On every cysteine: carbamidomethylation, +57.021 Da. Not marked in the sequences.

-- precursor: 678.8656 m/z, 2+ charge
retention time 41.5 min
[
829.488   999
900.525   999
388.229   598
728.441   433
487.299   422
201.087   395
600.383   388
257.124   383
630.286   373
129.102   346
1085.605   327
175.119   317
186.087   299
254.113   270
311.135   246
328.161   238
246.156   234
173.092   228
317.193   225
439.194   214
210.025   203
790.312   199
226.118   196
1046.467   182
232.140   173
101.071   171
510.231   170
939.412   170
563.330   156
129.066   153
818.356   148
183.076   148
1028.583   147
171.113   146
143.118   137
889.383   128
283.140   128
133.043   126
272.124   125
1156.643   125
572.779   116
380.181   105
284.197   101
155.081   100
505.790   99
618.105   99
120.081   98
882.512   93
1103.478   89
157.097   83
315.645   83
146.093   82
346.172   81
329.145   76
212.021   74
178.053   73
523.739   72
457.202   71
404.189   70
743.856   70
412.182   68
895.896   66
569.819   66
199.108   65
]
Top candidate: EAAGQATQLVAAAR
Est. probability: 0.99
Modifications: none | Chemical formula: C56H97N19O20 | Mass error: +0.7 ppm | Matched intensity: 69% | Backbone bonds with an ion: 12 of 13 | Protein's organism: Porites lobata | Precursor neutral mass: 1355.717 Da
Marked peaks:
[
829.488   999 y8
900.525   999 y9
388.229   598 y4
728.441   433 y7
487.299   422 y5
201.087   395 b2
600.383   388 y6
257.124   383 int AGQ
630.286   373 n/a
129.102   346 n/a
1085.605   327 y11
175.119   317 y1
186.087   299 int GQ
254.113   270 b3-H2O
311.135   246 b4-H2O
328.161   238 int AAGQ
246.156   234 y2
173.092   228 a2
317.193   225 y3
439.194   214 b5-H2O
210.025   203 n/a
790.312   199 n/a
226.118   196 n/a
1046.467   182 n/a
232.140   173 n/a
101.071   171 immonium Q
510.231   170 b6-H2O
939.412   170 n/a
563.330   156 n/a
129.066   153 int AG
818.356   148 n/a
183.076   148 b2-H2O
1028.583   147 y10
171.113   146 int VA
143.118   137 int VA-CO
889.383   128 n/a
283.140   128 n/a
133.043   126 n/a
272.124   125 b3
1156.643   125 y12
572.779   116 n/a
380.181   105 n/a
284.197   101 int LVA
155.081   100 n/a
505.790   99 y10-H2O++
618.105   99 n/a
120.081   98 n/a
882.512   93 y9-H2O
1103.478   89 n/a
157.097   83 n/a
315.645   83 n/a
146.093   82 n/a
346.172   81 n/a
329.145   76 b4
212.021   74 n/a
178.053   73 n/a
523.739   72 n/a
457.202   71 b5
404.189   70 n/a
743.856   70 n/a
412.182   68 n/a
895.896   66 n/a
569.819   66 y12-H2O++
199.108   65 n/a
]

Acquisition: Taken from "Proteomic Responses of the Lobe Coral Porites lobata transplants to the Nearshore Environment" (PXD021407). Species: Porites lobata. The sample: material: coral fragment; extract: host S9 post-mitochondrial protein fraction, tryptic digest. The peptides come from proteins digested with trypsin. Data were collected with HCD fragmentation on Q Exactive.